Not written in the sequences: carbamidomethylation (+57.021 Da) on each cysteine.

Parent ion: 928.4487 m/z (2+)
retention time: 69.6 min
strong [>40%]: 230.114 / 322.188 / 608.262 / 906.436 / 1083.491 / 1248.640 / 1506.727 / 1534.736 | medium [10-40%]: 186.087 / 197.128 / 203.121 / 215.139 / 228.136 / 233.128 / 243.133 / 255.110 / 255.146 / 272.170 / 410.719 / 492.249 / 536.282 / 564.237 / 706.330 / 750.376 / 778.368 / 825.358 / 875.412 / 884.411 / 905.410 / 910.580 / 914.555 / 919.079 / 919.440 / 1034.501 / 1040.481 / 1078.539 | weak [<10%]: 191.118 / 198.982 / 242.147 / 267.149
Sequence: unknown
Observed mass: 1854.883 Da

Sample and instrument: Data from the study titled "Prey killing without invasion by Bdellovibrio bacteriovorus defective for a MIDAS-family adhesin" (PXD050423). Sample details: organism: Escherichia coli prey with Bdellovibrio bacteriovorus predator; strain: B. bacteriovorus HD100 Δbd0875 on E. coli S17-1; material: empty bdelloplasts enriched by Percoll gradient; genotype: predator deletion of bd0875 (MIDAS adhesin). Peptides were generated by digestion with trypsin. Fragmentation: HCD; instrument: Q Exactive.